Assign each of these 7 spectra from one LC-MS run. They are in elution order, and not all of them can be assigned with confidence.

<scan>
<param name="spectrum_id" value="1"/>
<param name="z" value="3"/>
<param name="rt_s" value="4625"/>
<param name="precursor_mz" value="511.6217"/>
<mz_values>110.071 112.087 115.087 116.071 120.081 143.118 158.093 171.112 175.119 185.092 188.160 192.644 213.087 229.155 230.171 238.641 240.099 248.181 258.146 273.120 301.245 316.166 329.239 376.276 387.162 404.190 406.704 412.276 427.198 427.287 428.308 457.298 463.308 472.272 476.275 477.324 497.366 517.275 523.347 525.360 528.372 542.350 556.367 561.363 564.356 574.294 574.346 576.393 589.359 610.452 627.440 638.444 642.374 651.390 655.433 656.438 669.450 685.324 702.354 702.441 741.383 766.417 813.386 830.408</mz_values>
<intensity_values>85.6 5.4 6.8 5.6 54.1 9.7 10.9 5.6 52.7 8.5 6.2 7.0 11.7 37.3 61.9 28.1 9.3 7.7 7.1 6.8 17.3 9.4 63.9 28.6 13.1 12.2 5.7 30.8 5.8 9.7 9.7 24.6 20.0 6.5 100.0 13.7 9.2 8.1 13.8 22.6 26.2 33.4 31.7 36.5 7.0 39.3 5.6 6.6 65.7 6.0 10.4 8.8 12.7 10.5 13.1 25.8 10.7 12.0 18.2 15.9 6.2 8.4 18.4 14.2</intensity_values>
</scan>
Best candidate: [+229.1629]-VM[+15.9949]LLQQGLNDR picked at isotope +1
Estimated confidence: 99%
Lower-ranked matches: none
Fragment ions:
| m/z | ion |
|---|---|
| 112.087 | imm. R-NH3 |
| 158.093 | y(1)-NH3 |
| 175.119 | y(1) |
| 230.171 | intact tag |
| 273.120 | y(2)-NH3 |
| 301.245 | a(1) |
| 329.239 | b(1) |
| 387.162 | y(3)-NH3 |
| 404.190 | y(3) |
| 406.704 | y(7)-H2O 2+ |
| 412.276 | b(2)-CH4SO |
| 476.275 | b(2) |
| 517.275 | y(4) |
| 525.360 | b(3)-CH4SO |
| 561.363 | a(3) |
| 574.294 | y(5) |
| 589.359 | b(3) |
| 638.444 | b(4)-CH4SO |
| 685.324 | y(6)-NH3 |
| 702.354 | y(6) |
| 702.441 | b(4) |
| 813.386 | y(7)-NH3 |
| 830.408 | y(7) |

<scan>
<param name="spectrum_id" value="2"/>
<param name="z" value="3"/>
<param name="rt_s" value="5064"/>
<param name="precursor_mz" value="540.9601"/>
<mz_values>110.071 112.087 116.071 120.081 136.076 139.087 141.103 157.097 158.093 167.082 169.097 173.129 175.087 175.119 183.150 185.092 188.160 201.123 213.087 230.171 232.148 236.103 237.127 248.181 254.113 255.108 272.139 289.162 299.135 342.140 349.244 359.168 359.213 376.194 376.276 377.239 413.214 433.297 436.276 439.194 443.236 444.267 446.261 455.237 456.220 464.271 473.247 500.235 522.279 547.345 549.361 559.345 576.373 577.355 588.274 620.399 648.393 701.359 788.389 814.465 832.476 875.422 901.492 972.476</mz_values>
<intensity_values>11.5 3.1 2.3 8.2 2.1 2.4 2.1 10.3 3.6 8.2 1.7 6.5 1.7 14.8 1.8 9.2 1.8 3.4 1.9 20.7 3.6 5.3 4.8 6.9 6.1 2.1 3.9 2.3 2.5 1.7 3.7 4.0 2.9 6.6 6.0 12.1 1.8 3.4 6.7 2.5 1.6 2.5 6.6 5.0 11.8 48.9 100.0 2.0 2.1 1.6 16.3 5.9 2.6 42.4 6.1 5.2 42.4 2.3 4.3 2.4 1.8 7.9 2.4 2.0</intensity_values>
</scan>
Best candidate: [+229.1629]-FSIAPSSLDPSNR picked at isotope +1
Estimated confidence: 99%
Lower-ranked matches: none
Fragment ions:
| m/z | ion |
|---|---|
| 112.087 | imm. R-NH3 |
| 120.081 | imm. F |
| 141.103 | internal AP-CO |
| 157.097 | internal PS-CO |
| 158.093 | y(1)-NH3 |
| 167.082 | internal PS-H2O |
| 169.097 | internal AP |
| 173.129 | internal SI-CO |
| 175.119 | y(1) |
| 185.092 | internal PS |
| 201.123 | internal SI |
| 213.087 | internal DP |
| 230.171 | intact tag |
| 237.127 | y(4) 2+ |
| 272.139 | y(2)-NH3 |
| 289.162 | y(2) |
| 299.135 | internal PSN |
| 349.244 | a(1) |
| 359.168 | y(3)-NH3 |
| 376.194 | y(3) |
| 377.239 | b(1) |
| 436.276 | a(2) |
| 446.261 | b(2)-H2O |
| 455.237 | y(4)-H2O |
| 456.220 | y(4)-NH3 |
| 464.271 | b(2) |
| 473.247 | y(4) |
| 500.235 | internal PSSLD |
| 549.361 | a(3) |
| 559.345 | b(3)-H2O |
| 577.355 | b(3) |
| 588.274 | y(5) |
| 620.399 | a(4) |
| 648.393 | b(4) |
| 701.359 | y(6) |
| 788.389 | y(7) |
| 814.465 | b(6)-H2O |
| 832.476 | b(6) |
| 875.422 | y(8) |
| 901.492 | b(7)-H2O |
| 972.476 | y(9) |

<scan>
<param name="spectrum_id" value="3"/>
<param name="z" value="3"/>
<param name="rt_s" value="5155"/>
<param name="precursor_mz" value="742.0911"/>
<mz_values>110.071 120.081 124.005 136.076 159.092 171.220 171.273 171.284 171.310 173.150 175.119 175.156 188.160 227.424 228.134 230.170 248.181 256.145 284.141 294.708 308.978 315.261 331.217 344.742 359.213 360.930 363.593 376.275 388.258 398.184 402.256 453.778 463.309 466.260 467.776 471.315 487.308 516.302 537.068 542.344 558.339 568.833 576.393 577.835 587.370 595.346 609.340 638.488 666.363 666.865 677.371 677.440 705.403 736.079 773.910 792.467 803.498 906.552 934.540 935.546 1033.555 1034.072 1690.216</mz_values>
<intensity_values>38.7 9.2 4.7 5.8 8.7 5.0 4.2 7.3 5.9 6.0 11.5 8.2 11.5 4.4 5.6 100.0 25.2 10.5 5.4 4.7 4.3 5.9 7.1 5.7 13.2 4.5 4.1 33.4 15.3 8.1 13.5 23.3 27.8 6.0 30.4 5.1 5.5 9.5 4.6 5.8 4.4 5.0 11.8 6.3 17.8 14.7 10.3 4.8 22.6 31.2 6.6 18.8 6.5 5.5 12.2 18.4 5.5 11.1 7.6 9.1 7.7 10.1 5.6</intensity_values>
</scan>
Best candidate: [+229.1629]-EK[+229.1629]SMPWNVDTLSK[+229.1629] picked at isotope +2
Estimated confidence: 99%
Lower-ranked matches: none
Fragment ions:
| m/z | ion |
|---|---|
| 159.092 | imm. W |
| 230.170 | intact tag |
| 331.217 | a(1) |
| 359.213 | b(1) |
| 376.275 | y(1) |
| 398.184 | internal PWN |
| 402.256 | b(3) 2+ |
| 463.309 | y(2) |
| 467.776 | b(4) 2+ |
| 516.302 | b(5) 2+ |
| 576.393 | y(3) |
| 609.340 | b(6) 2+ |
| 666.363 | b(7) 2+ |
| 666.865 | b(7) 2+ 13C |
| 677.440 | y(4) |
| 792.467 | y(5) |
| 803.498 | b(3) |
| 906.552 | a(4) |
| 934.540 | b(4) |
| 935.546 | b(4) 13C |

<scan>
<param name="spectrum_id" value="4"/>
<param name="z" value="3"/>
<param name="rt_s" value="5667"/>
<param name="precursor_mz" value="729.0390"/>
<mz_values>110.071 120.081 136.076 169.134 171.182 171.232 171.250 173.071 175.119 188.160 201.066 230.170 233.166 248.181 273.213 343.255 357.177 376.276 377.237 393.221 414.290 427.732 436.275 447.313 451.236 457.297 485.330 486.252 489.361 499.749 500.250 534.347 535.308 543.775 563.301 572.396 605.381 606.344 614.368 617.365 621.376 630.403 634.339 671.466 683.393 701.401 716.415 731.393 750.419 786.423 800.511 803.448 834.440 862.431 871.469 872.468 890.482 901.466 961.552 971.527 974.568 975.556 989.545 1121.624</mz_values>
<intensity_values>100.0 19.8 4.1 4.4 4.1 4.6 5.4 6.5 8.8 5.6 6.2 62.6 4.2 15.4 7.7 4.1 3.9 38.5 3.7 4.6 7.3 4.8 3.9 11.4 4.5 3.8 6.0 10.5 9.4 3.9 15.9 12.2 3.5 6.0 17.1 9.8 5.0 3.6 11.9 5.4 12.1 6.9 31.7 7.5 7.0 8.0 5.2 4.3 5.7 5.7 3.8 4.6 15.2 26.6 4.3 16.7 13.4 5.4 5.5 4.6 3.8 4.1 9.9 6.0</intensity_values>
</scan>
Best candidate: [+229.1629]-FGEAPMHFC[+71.0371]EVM[+15.9949]LK[+229.1629] picked at isotope +1
Estimated confidence: 65%
Lower-ranked matches: none
Fragment ions:
| m/z | ion |
|---|---|
| 110.071 | imm. H |
| 120.081 | imm. F |
| 230.170 | intact tag |
| 376.276 | y(1) |
| 377.237 | b(1) |
| 489.361 | y(2) |
| 500.250 | b(7) 2+ |
| 535.308 | a(3) |
| 563.301 | b(3) |
| 572.396 | y(3)-CH4SO |
| 606.344 | a(4) |
| 634.339 | b(4) |
| 671.466 | y(4)-CH4SO |
| 731.393 | b(5) |
| 800.511 | y(5)-CH4SO |
| 834.440 | a(6) |
| 862.431 | b(6) |
| 1121.624 | y(7)-CH4SO |

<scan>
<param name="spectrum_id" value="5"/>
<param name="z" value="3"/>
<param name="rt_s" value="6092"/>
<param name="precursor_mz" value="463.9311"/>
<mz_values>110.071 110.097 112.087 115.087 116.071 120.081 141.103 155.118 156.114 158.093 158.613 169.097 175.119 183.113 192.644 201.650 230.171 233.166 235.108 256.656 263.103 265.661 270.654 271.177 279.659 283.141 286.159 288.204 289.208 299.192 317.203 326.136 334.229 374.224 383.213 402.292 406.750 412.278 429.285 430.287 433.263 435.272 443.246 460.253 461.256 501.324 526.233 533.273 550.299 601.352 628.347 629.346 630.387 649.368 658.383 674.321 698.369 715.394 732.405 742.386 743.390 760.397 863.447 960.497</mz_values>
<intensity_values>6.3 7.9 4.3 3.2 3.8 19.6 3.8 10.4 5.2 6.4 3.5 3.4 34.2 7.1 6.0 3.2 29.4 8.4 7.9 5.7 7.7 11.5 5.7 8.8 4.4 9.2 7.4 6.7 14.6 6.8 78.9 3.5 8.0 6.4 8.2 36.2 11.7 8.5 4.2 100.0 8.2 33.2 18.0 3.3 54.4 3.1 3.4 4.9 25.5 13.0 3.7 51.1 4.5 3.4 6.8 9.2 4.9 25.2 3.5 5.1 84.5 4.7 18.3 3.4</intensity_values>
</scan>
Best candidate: [+229.1629]-SIPMT[-18.0106]VDFIR
Estimated confidence: 90%
Lower-ranked matches: none
Fragment ions:
| m/z | ion |
|---|---|
| 112.087 | imm. R-NH3 |
| 120.081 | imm. F |
| 155.118 | internal T[-18.0106]V-CO |
| 158.093 | y(1)-NH3 |
| 175.119 | y(1) |
| 183.113 | internal T[-18.0106]V |
| 230.171 | intact tag |
| 235.108 | internal DF-CO |
| 263.103 | internal DF |
| 271.177 | y(2)-NH3 |
| 288.204 | y(2) |
| 289.208 | a(1) |
| 317.203 | b(1) |
| 402.292 | a(2) |
| 412.278 | b(2)-H2O |
| 430.287 | b(2) |
| 435.272 | y(3) |
| 526.233 | internal PMT[-18.0106]VD |
| 533.273 | y(4)-NH3 |
| 550.299 | y(4) |
| 630.387 | a(4) |
| 649.368 | y(5) |
| 658.383 | b(4) |
| 732.405 | y(6) |
| 863.447 | y(7) |
| 960.497 | y(8) |

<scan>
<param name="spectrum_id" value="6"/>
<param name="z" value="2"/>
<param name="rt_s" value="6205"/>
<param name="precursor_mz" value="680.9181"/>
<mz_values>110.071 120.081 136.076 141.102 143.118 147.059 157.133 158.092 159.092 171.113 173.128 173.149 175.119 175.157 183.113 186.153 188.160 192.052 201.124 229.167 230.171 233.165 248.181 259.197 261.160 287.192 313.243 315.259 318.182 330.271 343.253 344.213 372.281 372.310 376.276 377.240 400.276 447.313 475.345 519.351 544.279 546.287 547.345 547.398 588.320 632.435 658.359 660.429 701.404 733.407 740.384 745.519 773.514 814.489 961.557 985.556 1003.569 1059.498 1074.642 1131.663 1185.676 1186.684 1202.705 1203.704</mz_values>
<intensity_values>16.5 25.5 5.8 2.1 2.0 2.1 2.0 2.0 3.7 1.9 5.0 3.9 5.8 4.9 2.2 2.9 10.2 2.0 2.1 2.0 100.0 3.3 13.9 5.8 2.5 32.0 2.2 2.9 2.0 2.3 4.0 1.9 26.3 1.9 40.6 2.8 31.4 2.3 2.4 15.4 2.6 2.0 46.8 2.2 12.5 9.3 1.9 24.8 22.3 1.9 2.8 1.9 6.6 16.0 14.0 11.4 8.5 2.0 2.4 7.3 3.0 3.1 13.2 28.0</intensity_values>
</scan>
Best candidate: [+229.1629]-GLFIID[-18.0106]DK[+229.1629]
Estimated confidence: 45%
Lower-ranked matches: [+229.1629]-GLFIIDD[-18.0106]K[+229.1629] (45%)
Positional isomers that this scan does not fully resolve.
Fragment ions, taking the likeliest candidate:
| m/z | ion |
|---|---|
| 120.081 | imm. F |
| 230.171 | intact tag |
| 233.165 | internal LF-CO |
| 259.197 | a(1) |
| 261.160 | internal LF |
| 287.192 | b(1) |
| 372.281 | a(2) |
| 376.276 | y(1) |
| 400.276 | b(2) |
| 519.351 | a(3) |
| 547.345 | b(3) |
| 588.320 | y(3) |
| 632.435 | a(4) |
| 660.429 | b(4) |
| 701.404 | y(4) |
| 745.519 | a(5) |
| 773.514 | b(5) |
| 814.489 | y(5) |
| 961.557 | y(6) |
| 985.556 | b(7) |
| 1074.642 | y(7) |

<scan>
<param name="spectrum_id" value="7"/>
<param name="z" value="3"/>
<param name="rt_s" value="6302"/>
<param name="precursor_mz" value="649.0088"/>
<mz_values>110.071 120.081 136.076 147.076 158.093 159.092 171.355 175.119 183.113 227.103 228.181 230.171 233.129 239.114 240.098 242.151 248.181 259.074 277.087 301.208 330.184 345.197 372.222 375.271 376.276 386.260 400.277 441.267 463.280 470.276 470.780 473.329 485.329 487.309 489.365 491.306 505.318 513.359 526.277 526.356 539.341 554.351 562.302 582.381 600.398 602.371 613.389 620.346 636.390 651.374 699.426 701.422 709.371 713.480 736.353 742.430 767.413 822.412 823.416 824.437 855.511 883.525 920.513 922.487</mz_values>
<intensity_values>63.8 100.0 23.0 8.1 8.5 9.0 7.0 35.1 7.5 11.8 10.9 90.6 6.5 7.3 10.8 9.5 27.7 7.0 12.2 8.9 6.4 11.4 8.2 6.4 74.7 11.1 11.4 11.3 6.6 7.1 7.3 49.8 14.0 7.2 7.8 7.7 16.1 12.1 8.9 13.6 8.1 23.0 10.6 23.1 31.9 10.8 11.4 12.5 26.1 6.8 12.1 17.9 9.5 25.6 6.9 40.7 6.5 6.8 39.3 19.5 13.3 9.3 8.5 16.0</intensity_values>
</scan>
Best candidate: [+229.1629]-AVISLM[+15.9949]EMGFDEK[+229.1629] picked at isotope +1
Estimated confidence: 50%
Lower-ranked matches: [+229.1629]-AVISLMEM[+15.9949]GFDEK[+229.1629] picked at isotope +1 (40%)
Positional isomers that this scan does not fully resolve.
Fragment ions, taking the likeliest candidate:
| m/z | ion |
|---|---|
| 120.081 | imm. F |
| 230.171 | intact tag |
| 301.208 | b(1) |
| 376.276 | y(1) |
| 400.277 | b(2) |
| 487.309 | y(2)-H2O |
| 505.318 | y(2) |
| 513.359 | b(3) |
| 582.381 | b(4)-H2O |
| 600.398 | b(4) |
| 620.346 | y(3) |
| 713.480 | b(5) |
| 767.413 | y(4) |
| 822.412 | y(12) 2+ |
| 824.437 | y(5) |

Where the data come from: Sample source (organism): Homo sapiens. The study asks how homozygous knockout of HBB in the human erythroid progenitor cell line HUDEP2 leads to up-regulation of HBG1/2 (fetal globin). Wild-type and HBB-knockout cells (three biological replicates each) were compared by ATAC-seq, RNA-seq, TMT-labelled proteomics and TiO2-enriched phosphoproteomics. Conditions of this sample: strain: HUDEP2; material: cells; mixed conditions: wild type and HBB knockout. Peptides were produced with trypsin as the protease. MS/MS on LTQ Orbitrap, fragmentation by HCD.